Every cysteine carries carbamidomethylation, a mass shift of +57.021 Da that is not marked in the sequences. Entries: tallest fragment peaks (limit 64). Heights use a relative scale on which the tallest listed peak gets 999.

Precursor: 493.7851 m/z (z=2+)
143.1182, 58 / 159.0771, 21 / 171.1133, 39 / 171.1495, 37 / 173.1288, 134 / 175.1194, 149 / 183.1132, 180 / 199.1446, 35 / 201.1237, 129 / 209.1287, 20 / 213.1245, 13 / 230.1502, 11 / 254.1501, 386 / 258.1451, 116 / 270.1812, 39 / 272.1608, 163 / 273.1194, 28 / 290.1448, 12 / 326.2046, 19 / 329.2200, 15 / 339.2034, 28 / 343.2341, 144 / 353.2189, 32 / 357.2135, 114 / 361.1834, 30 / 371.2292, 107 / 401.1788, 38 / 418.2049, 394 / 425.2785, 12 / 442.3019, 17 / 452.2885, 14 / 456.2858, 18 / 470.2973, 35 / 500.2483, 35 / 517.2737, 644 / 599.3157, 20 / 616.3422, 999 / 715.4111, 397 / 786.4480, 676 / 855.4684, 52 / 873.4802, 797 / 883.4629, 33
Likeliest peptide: ISAVVVGADR
Posterior probability: 99%
Formula: C42H75N13O14 | Precursor error: +0.0 ppm | Matched intensity: 97% | Cleavages seen: 9 of 9 | Protein match: Methylthioribose-1-phosphate isomerase (LOC113500626, A0A7E5W9F6) | Measured neutral mass: 985.556 Da | Stretches of unproven order: none
Explained peaks: internal AV-CO 143.1182, internal SA 159.0771, internal AV 171.1133, internal VV-CO 171.1495, a2 173.1288, y1 175.1194, b2-H2O 183.1132, internal VV 199.1446, b2 201.1237, b3-H2O 254.1501, internal SAV 258.1451, internal AVV 270.1812, b3 272.1608, y2-NH3 273.1194, y2 290.1448, a4 343.2341, b4-H2O 353.2189, internal SAVV 357.2135, y3 361.1834, b4 371.2292, y4-NH3 401.1788, y4 418.2049, a5 442.3019, b5-H2O 452.2885, b5 470.2973, y5-NH3 500.2483, y5 517.2737, y6-NH3 599.3157, y6 616.3422, y7 715.4111, y8 786.4480, y9-H2O 855.4684, y9 873.4802

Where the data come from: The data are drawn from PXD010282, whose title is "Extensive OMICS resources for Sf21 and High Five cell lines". Species in the dataset: Spodoptera frugiperda and Trichoplusia ni. Recorded for this sample: strain: High Five; material: cells; extract: tryptic peptides, high pH reversed-phase prefractionated; method: MaxQuant Andromeda peak list, HCD FTMS. The digesting enzyme was trypsin. Fragments with a clear isotope pattern were recalculated as singly charged ions.